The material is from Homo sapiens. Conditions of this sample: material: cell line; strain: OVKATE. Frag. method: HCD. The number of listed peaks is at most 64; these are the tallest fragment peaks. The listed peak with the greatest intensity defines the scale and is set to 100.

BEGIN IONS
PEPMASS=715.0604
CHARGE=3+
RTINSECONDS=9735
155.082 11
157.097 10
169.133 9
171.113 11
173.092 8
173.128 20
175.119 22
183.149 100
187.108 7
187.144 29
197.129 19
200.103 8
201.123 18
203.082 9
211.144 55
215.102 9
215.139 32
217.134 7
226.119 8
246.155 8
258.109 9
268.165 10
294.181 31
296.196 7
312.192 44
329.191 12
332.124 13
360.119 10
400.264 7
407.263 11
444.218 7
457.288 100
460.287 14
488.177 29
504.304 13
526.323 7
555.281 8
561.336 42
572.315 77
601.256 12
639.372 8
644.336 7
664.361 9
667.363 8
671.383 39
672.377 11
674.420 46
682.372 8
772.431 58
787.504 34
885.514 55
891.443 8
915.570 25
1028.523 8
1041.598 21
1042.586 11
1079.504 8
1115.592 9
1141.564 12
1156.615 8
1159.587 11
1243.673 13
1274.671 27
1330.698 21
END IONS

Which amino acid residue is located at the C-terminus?
Lysine (K)

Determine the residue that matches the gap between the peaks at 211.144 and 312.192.
The residue mass of threonine (T) is 101.048, which matches the gap of 101.048.

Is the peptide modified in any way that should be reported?
Yes. Modification list: deamidation on N17.

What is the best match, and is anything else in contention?
PLTITSSLSSDGVLTVN[+0.9840]GPRK
How sure: almost certain

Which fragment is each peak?
155.082 int(GP); 157.097 int(GV); 173.128 int(SL-CO); 183.149 a2; 187.108 int(VN[+0.9840]-CO); 187.144 int(LT-CO); 197.129 int(LT-H2O); 201.123 int(SL); 211.144 b2; 215.102 int(VN[+0.9840]); 215.139 int(LT); 294.181 b3-H2O; 312.192 b3; 400.264 y3; 407.263 b4-H2O; 457.288 y4; 526.323 b5; 572.315 y5; 671.383 y6; 682.372 b7-H2O; 772.431 y7; 885.514 y8; 1041.598 y10; 1141.564 b12-H2O; 1159.587 b12; 1243.673 y12; 1330.698 y13

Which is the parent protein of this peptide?
Alpha-crystallin B chain (CRYAB, P02511), residues 130 to 150.

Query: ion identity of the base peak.
Peak at m/z 183.149, assigned a2: the first 2 residues (PL), charge 1+, minus CO.